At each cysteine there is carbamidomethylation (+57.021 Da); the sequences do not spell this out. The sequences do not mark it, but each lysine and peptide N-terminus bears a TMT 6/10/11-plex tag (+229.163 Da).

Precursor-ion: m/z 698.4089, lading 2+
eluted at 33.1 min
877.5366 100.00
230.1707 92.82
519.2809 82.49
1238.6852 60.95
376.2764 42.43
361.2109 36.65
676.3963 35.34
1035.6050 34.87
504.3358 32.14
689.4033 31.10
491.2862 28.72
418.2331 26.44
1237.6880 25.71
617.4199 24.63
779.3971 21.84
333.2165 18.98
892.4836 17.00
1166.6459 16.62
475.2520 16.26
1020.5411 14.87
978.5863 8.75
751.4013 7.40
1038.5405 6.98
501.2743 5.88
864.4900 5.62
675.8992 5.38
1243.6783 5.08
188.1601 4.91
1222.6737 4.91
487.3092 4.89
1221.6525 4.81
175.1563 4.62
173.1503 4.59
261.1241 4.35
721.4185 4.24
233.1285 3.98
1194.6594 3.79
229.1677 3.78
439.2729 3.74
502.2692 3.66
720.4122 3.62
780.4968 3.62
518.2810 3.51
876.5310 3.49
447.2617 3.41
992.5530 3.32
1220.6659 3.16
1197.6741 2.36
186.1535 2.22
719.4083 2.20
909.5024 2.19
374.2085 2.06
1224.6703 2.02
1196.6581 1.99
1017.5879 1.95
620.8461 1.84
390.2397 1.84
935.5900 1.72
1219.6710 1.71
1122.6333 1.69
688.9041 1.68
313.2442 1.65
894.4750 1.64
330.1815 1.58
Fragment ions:
376.28 y1
504.34 y2
617.42 y3
877.54 y5
439.27 y5++
978.59 y6
1035.61 y7
361.21 b1
418.23 b2
519.28 b3
779.40 b5
892.48 b6
1020.54 b7
487.31 y2-NH3
1017.59 y7-H2O
501.27 b3-H2O
333.22 a1
390.24 a2
491.29 a3
751.40 a5
864.49 a6
992.55 a7
689.40 precursor-H2O++
233.13 int PY-CO
261.12 int PY
374.21 int PYL
502.27 int PYLQ
230.17 tag ion
Candidate peptides:
#1 MGTPYLQK (0.99)
Mods: only the fixed ones
Calculated monoisotopic mass: 1394.7998 Da
Mass error: +2.5 ppm
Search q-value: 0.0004
From protein: Dynamin-1 (Dnm1, P39053)
Taxon: Mus musculus

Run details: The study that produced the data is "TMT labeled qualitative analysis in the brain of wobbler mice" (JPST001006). The sample was sourced from Mus musculus. The study compares brain proteomes of wobbler mice, a model of amyotrophic lateral sclerosis (ALS), with wild-type littermates. Samples were TMT-labelled, pooled and fractionated at high pH; each run is one fraction of the pooled mixture. Experimental condition: material: brain; tmt mix: wobbler and wild type; fraction: 5. The digest was prepared with trypsin. The experiment used Q Exactive as its mass spectrometer.